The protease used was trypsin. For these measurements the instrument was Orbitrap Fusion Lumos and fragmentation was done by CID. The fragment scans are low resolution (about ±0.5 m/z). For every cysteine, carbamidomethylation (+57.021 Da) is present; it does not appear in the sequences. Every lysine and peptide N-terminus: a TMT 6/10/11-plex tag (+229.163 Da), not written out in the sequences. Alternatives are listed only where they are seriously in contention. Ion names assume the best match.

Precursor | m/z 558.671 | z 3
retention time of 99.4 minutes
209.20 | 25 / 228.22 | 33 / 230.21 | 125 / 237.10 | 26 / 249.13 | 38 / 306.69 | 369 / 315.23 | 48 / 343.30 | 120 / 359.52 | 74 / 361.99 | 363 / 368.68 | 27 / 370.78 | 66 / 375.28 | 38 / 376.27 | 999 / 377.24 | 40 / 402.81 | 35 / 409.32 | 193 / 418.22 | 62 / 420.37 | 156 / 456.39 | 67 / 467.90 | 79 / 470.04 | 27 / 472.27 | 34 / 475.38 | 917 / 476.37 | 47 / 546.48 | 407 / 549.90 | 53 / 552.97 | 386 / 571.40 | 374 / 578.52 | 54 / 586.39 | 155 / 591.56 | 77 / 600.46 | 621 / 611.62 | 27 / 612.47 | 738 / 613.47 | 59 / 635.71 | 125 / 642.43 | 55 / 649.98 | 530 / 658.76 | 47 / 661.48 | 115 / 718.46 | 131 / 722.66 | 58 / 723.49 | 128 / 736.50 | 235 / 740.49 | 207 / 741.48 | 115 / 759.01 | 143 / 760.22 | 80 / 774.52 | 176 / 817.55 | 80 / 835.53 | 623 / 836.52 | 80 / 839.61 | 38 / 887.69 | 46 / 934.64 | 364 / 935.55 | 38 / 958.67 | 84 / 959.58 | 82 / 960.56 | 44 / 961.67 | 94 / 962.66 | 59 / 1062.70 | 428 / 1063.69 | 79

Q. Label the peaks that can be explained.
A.
- 306.69: y3 2+
- 370.78: y4 2+
- 376.27: y1
- 377.24: y1 isotope
- 409.32: b5-H2O 2+
- 418.22: b5 2+
- 420.37: y5 2+
- 467.90: b6 2+
- 470.04: y6 2+
- 472.27: b2
- 475.38: y2
- 476.37: y2 isotope
- 552.97: prec-H2O 3+
- 600.46: b8 2+
- 612.47: y3
- 613.47: y3 isotope
- 649.98: b9 2+
- 718.46: b4-H2O
- 723.49: y4-NH3
- 736.50: b4
- 740.49: y4
- 741.48: y4 isotope
- 817.55: b5-H2O
- 835.53: b5
- 836.52: b5 isotope
- 839.61: y5
- 934.64: b6
- 935.55: b6 isotope
- 1062.70: b7
- 1063.69: b7 isotope

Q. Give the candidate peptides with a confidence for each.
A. ELYTVVQHVK - 0.99

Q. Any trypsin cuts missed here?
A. No missed sites.